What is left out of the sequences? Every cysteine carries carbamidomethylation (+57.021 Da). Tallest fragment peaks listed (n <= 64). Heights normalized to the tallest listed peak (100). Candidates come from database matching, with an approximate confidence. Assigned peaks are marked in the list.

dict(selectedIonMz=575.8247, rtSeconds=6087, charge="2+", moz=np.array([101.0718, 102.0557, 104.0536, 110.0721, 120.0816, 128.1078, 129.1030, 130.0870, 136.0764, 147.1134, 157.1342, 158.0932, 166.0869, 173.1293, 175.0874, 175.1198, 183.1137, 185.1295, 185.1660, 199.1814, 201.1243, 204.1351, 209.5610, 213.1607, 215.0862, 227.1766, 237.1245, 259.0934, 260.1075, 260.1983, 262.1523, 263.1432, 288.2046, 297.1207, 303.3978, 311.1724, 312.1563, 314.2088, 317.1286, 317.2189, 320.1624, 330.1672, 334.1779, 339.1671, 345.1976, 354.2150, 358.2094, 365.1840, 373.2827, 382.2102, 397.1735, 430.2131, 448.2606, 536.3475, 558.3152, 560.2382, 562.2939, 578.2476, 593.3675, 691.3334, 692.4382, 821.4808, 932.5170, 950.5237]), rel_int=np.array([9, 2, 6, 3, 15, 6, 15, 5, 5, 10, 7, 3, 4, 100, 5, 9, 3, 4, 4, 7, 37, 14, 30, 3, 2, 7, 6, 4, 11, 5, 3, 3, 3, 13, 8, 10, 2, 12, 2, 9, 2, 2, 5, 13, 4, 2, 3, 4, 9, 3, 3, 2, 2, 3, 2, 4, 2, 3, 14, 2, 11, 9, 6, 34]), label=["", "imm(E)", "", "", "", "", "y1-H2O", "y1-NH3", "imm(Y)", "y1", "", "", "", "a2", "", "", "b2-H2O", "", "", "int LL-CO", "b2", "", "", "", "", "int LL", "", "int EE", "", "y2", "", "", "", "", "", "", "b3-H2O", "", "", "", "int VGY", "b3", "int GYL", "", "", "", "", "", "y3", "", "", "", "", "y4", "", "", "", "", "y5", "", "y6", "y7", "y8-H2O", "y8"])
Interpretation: TVEEVGYLLK (confidence 0.99)
Calculated monoisotopic mass: 1149.6281 Da; Precursor mass error: +5.8 ppm; Matched intensity: 54%; Cleavages seen: 8 of 9; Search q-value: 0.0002; Protein match: Trehalose 6-phosphate phosphatase (Tppl, Q9VM18); Position in protein: 255-264; Measured neutral mass: 1149.635 Da; Order not fixed by the main ion series: T1-V2

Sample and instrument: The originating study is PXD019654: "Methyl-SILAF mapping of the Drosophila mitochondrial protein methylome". Sample origin: Drosophila melanogaster. Proteins were cut into peptides with trypsin. Spectra were acquired by HCD fragmentation.